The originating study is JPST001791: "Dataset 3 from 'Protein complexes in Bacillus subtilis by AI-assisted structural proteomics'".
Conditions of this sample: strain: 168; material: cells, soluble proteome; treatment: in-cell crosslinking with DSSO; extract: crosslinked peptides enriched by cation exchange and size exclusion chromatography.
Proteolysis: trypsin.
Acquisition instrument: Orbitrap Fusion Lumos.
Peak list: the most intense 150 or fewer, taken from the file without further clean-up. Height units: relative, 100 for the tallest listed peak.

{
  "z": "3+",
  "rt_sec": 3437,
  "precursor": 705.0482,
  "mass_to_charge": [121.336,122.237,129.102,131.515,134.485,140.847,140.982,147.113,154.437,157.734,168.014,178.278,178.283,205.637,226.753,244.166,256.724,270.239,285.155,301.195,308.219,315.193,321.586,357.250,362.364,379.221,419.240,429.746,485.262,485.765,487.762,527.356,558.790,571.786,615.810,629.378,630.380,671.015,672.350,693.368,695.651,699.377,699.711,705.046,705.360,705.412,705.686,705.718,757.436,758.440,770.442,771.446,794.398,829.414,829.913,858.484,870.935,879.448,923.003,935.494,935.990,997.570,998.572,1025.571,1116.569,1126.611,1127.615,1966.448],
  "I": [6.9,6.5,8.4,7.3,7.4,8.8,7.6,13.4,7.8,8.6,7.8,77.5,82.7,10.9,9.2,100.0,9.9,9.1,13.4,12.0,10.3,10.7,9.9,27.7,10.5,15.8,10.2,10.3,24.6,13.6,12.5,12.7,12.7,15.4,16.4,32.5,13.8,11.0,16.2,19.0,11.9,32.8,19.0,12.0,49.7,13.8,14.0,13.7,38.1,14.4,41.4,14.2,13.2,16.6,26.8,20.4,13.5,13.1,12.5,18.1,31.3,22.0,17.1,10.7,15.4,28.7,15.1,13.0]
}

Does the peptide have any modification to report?
No.

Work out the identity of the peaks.
147.113: y1+
244.166: y2+
357.250: y3+
527.356: y5+
770.442: y7+
997.570: y9+
1126.611: y10+
419.240: b3+
629.378: b5+
315.193: b5++
757.436: b6+
379.221: b6++
858.484: b7+
429.746: b7++
1116.569: b9+
558.790: b9++
615.810: b10++
672.350: b11++
829.414: b14++
935.494: b16++
129.102: y1-H2O+
485.262: b8-H2O++
699.377: precursor-NH3+++
705.046: precursor+++
285.155: internal-NAV
485.765: b8-H2O++ 13C
630.380: b5+ 13C
699.711: precursor-NH3+++ 13C
758.440: b6+ 13C
771.446: y7+ 13C
829.913: b14++ 13C
935.990: b16++ 13C
998.572: y9+ 13C
1127.615: y10+ 13C

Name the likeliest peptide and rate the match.
VRYPLQTEENLENAVLPK
Est. probability: 99%
Close rivals: none close

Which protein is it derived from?
Transcriptional regulator ManR (manR, O31644), residues 287 to 304.

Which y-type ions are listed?
y1, y2, y3, y5, y7, y9 and y10.

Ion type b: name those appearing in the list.
b3, b5, b6, b7, b9, b10, b11, b14 and b16.

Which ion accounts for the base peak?
The signal at m/z 244.166 corresponds to y2+, namely the last 2 residues (PK), charge 1+.